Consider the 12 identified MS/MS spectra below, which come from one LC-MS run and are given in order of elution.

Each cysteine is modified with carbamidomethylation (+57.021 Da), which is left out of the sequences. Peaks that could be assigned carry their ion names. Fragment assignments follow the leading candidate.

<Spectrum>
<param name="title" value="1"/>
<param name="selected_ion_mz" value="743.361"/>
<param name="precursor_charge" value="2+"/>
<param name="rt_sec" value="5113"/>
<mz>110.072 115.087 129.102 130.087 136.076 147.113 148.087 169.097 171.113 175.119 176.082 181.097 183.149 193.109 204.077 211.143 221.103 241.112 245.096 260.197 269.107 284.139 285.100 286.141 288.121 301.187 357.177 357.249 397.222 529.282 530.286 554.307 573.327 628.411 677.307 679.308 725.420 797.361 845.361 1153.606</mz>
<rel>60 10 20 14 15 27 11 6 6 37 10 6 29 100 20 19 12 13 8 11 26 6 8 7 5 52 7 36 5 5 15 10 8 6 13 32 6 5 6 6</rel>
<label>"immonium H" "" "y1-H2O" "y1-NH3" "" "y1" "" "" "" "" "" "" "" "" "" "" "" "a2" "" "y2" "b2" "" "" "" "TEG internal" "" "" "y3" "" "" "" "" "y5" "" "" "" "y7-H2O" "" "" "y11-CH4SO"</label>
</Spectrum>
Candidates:
1. HMPM[Oxidation]TEGITDPLK | highly likely

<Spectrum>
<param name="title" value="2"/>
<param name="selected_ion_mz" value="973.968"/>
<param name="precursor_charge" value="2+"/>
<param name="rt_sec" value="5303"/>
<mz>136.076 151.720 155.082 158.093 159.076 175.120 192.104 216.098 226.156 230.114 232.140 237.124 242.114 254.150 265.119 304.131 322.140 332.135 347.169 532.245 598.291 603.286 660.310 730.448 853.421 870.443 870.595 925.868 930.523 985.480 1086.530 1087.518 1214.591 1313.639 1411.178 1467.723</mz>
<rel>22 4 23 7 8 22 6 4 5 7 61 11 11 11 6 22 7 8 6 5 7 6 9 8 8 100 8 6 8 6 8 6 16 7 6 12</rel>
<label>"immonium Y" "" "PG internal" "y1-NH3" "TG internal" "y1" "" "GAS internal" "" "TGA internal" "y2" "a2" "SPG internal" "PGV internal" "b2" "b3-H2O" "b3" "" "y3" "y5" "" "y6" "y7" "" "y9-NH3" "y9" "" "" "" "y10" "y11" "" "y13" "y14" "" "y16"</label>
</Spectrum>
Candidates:
1. YTGASPGVGATDPLGAANDGR | almost certain

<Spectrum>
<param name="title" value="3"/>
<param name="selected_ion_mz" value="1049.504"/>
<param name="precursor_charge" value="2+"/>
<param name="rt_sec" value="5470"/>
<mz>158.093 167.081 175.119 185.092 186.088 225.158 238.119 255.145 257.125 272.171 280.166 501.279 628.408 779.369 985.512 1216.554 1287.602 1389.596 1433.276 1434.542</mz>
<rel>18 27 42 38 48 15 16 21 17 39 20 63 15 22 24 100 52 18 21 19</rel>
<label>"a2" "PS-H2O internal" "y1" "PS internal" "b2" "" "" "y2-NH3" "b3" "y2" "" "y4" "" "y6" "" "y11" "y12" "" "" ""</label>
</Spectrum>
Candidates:
1. NAAPSLAADAPGPGEYDTQPR | highly likely

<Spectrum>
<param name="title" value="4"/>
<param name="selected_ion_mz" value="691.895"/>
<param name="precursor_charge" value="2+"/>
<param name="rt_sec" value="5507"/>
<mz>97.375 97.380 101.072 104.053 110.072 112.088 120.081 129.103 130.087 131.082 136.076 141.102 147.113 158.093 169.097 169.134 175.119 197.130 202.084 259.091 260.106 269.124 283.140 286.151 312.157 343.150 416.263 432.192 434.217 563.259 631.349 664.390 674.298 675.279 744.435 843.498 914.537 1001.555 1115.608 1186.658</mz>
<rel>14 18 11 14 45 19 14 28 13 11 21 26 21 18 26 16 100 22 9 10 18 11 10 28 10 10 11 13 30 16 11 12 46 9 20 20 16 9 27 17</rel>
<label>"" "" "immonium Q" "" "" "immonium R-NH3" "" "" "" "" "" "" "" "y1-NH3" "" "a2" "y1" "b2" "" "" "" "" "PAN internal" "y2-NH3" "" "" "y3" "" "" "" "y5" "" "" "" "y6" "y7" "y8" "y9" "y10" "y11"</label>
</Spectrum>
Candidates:
1. VPANSAVISQLQR | almost certain

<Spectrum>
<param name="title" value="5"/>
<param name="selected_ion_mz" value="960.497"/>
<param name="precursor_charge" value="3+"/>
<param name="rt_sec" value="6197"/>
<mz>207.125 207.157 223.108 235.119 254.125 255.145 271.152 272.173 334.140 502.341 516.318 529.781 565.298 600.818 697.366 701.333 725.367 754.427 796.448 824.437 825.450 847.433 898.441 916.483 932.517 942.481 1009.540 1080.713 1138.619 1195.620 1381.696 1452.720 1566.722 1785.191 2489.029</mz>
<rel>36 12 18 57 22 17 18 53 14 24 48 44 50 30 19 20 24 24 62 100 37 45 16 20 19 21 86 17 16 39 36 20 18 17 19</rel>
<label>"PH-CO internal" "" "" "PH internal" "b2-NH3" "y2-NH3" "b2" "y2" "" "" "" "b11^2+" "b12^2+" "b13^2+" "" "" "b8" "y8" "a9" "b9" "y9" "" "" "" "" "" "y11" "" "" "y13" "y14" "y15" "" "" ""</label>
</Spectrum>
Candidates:
1. NRPGTAGAVPHAALNAWGEPSAPAAVGSPR | highly likely

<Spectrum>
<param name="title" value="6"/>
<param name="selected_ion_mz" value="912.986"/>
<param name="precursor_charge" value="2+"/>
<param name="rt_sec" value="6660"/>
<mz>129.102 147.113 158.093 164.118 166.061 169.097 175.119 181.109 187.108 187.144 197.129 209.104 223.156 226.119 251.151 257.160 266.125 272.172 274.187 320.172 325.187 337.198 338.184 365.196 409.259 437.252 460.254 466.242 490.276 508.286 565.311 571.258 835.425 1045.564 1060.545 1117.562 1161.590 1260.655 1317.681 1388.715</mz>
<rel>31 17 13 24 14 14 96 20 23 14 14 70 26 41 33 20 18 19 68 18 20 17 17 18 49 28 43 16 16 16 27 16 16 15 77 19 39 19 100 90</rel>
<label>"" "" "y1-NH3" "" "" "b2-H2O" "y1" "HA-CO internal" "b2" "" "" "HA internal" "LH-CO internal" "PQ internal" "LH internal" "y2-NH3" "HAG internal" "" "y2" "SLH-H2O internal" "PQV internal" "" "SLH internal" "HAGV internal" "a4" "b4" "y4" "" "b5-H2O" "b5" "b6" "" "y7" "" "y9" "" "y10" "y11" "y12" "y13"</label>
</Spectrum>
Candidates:
1. VSLHAGVTPQVFEGEVR | almost certain

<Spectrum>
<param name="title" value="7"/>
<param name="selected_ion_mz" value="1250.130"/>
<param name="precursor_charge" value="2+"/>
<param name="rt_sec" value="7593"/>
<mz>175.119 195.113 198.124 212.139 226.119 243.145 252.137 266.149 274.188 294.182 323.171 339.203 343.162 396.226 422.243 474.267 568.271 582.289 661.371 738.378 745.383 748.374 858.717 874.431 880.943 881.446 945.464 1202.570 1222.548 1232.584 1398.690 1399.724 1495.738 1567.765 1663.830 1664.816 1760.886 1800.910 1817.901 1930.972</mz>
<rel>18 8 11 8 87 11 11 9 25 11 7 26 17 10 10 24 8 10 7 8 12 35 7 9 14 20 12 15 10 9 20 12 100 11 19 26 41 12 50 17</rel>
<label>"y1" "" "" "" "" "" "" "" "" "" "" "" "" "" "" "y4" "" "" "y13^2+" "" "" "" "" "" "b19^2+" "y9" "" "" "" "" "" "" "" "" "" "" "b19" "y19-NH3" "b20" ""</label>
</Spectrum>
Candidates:
1. GDGPELLGSGHGTDVLIAAGAHTTPR | highly likely

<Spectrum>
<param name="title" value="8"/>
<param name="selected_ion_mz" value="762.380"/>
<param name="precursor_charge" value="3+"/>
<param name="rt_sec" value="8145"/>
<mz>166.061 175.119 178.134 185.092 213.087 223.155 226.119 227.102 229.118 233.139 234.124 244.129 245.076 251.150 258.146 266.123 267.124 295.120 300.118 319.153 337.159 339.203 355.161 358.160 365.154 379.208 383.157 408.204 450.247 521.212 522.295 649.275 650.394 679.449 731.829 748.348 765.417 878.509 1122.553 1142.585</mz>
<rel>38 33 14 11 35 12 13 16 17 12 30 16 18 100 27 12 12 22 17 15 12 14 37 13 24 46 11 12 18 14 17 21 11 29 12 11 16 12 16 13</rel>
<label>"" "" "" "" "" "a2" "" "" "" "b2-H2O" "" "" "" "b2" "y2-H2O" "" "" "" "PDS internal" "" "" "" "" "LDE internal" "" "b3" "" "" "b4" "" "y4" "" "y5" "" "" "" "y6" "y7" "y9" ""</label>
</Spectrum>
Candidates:
1. LHQAPDSTEALDELDKFVEK | highly likely

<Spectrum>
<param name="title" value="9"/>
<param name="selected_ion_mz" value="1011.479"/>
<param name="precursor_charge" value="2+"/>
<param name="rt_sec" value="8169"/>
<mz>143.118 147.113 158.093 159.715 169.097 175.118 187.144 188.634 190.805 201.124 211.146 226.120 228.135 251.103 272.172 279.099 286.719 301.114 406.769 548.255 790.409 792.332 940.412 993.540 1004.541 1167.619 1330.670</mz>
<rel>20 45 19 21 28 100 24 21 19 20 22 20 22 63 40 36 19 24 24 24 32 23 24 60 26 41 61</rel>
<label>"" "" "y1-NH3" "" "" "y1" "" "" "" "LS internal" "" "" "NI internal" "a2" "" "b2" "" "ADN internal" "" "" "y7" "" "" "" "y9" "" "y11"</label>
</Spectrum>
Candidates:
1. DYADNIYYTLSLNATER | highly likely

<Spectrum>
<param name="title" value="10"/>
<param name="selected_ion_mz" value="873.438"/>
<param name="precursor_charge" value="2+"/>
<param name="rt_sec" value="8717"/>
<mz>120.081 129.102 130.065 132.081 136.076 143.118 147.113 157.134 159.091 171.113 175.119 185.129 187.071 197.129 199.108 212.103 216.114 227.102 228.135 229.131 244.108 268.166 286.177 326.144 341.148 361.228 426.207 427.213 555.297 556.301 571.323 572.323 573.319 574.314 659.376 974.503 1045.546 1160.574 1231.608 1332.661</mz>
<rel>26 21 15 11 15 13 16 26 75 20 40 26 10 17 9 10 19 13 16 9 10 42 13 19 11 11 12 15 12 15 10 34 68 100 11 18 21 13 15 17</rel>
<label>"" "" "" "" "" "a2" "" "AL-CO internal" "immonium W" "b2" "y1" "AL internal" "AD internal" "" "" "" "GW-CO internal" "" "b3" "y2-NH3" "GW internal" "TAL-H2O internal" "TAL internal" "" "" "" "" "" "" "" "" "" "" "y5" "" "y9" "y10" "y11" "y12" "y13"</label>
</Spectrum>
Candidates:
1. VAGWTADATALDAAWAR | almost certain

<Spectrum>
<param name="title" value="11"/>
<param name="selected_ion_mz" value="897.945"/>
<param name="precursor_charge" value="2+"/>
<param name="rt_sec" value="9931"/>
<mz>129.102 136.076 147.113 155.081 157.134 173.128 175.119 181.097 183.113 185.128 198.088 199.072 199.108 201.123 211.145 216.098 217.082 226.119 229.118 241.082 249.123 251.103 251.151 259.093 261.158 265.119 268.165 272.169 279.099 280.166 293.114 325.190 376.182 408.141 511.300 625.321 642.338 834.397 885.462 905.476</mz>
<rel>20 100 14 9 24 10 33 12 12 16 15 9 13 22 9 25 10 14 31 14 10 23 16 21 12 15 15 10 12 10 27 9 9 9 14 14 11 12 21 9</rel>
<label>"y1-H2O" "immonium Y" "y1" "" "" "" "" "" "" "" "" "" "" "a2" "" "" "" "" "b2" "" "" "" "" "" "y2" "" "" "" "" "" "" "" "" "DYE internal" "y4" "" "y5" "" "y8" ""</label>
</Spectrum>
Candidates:
1. IDYEEFLAATMHLNK | highly likely

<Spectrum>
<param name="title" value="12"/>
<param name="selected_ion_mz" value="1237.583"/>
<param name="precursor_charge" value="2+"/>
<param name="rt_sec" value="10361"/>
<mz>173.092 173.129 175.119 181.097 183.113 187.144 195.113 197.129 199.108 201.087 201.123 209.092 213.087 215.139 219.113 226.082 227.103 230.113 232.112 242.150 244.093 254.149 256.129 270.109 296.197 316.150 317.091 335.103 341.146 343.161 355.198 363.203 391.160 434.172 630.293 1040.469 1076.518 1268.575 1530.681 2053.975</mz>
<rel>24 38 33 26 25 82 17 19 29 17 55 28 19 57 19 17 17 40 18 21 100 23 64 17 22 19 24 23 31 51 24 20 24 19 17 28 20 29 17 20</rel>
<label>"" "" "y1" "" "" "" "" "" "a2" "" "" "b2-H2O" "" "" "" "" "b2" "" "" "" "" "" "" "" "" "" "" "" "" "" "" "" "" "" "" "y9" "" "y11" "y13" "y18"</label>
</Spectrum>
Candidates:
1. EPPPPALELFDLDESFASETNR | highly likely

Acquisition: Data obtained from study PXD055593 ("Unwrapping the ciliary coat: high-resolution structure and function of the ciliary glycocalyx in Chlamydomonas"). Origin (species): Chlamydomonas reinhardtii. Protein digestion was performed with trypsin. These are HCD spectra acquired on Q Exactive HF.